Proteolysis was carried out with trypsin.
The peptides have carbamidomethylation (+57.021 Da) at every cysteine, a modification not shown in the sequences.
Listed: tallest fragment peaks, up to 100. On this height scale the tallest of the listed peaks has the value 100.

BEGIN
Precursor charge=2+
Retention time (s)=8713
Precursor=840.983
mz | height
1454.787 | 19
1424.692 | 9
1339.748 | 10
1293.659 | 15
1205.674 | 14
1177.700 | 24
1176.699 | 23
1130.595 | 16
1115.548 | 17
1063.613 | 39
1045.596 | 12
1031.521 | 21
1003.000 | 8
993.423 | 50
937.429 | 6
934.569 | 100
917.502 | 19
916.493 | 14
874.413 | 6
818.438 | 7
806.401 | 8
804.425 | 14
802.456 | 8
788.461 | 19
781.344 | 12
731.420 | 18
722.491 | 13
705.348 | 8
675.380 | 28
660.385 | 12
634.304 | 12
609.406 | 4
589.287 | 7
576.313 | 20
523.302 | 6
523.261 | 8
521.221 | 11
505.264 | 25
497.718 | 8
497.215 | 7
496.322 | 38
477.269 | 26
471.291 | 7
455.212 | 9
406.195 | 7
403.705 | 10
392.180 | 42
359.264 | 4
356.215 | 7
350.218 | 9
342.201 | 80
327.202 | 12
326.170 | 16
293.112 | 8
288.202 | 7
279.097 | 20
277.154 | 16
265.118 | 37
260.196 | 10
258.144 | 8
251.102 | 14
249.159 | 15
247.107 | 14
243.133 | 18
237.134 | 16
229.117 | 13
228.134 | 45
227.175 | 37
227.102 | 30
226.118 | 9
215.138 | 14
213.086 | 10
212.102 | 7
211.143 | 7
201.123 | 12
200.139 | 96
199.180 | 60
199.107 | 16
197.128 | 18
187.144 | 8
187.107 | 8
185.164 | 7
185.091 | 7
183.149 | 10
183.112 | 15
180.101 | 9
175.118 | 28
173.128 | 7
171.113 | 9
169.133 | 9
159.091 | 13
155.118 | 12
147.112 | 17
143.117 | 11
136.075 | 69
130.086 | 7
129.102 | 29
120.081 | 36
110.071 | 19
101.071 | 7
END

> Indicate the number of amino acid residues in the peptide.
A total of 14 residues.

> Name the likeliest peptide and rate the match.
LLDYLEPDLIHVLK
Match probability: 0.99
Not ruled out: n/a

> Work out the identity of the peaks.
y8 (934.569), b3 (342.201), imm Y (136.075), a2 (199.180), internal LDY (392.180), y9 (1063.613), y4 (496.322), b2 (227.175), y1-H2O (129.102), internal PDLIHV (675.380), a4 (477.269), b4 (505.264), y10 13C (1177.700), y10 (1176.699), internal PDLIH (576.313), imm H (110.071), y12 (1454.787), y1 (147.112), internal PDL (326.170), y6 (722.491), y9-H2O (1045.596), internal DYLE (521.221), y11 (1339.748), y2 (260.196), internal IHV (350.218), internal LEPD (455.212), internal YLE (406.195), y1-NH3 (130.086), y9-H2O(2+) (523.302), y5 (609.406), y3 (359.264)

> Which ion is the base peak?
At m/z 934.569 the ion is y8, which denotes the last 8 residues (PDLIHVLK), charge 1+.